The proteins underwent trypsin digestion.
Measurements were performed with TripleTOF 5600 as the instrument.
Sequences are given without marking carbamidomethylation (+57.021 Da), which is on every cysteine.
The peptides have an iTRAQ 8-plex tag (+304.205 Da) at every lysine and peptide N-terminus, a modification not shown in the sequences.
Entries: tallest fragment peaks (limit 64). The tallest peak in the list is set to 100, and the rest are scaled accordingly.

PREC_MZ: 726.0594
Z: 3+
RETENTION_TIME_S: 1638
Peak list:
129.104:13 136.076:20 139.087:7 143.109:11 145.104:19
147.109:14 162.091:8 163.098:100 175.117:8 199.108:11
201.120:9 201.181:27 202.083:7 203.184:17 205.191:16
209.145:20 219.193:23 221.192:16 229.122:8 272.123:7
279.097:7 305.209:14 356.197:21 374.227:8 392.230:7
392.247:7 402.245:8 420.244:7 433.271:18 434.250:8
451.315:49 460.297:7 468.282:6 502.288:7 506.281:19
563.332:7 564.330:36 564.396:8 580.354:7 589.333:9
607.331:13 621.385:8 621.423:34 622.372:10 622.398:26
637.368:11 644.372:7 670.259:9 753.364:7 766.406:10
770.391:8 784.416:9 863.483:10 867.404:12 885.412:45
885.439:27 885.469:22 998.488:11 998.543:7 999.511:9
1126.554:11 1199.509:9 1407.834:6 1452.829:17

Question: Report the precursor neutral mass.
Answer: 2175.156 Da, calculated as (m/z − 1.00728) × 3.

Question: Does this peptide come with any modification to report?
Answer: The answer is no.

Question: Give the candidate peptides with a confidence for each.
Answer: SNTYDLQESNVGLK
Est. probability: 99%

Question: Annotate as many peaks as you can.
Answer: imm(Y) 136.076, tag ion 305.209, b1 392.247, y1 451.315, b2 506.281, y2 564.396, b3 607.331, y3 621.423, y9-H2O^2 637.368, b4-NH3 753.364, b4 770.391, b5-H2O 867.404, b5 885.412, b6 998.488, b7 1126.554